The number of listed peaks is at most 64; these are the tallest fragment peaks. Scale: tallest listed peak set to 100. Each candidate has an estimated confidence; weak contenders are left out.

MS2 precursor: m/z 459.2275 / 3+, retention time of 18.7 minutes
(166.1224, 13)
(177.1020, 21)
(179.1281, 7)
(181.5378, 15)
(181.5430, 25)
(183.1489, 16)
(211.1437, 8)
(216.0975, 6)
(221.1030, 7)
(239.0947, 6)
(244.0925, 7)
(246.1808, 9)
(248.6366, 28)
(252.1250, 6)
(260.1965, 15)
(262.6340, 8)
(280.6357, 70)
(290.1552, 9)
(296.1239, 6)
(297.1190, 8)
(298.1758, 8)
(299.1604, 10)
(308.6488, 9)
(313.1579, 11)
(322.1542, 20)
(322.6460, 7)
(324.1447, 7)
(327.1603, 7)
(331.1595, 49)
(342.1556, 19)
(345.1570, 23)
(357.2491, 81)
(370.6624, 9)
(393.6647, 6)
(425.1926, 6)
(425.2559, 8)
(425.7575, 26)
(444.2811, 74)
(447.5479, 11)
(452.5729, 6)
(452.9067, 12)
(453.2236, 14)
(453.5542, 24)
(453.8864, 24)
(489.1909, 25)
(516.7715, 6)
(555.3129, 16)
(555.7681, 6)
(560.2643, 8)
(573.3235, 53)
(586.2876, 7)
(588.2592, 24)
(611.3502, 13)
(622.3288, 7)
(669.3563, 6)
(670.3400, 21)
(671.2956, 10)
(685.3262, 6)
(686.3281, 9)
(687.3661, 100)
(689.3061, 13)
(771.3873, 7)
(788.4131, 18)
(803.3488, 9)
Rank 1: GFHM[+15.9949]VTNESPLK (confident)
Calculated mass: 1374.6602 Da
Bond coverage: 9 of 11
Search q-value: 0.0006
Protein's organism: Homo sapiens
Precursor neutral mass: 1374.661 Da
Assignments: a2 (177.1020), y3^2+ (179.1281), int PL-28 (183.1489), int PL (211.1437), int TN (216.0975), int NE (244.0925), y2 (260.1965), int SPL (298.1758), b3-18 (324.1447), b3 (342.1556), b6^2+ (345.1570), y3 (357.2491), b7-17^2+ (393.6647), b4-64 (425.1926), y4 (444.2811), parent-18^3+ (453.2236), parent-17^3+ (453.5542), parent-17^3+ M+1 (453.8864), b4 (489.1909), y5-18 (555.3129), a5 (560.2643), y5 (573.3235), y10^2+ (586.2876), b5 (588.2592), y6-18 (669.3563), y6-17 (670.3400), b6-18 (671.2956), y6 (687.3661), b6 (689.3061), y7-17 (771.3873), y7 (788.4131), b7 (803.3488)

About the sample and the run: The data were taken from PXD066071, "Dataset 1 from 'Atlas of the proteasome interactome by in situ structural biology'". The sample material stems from Homo sapiens. The sample: treatment: in situ SDA crosslinking with UV; fraction: SEC fraction 10. The digesting enzyme was trypsin. Mass spectrometer used: Orbitrap Eclipse.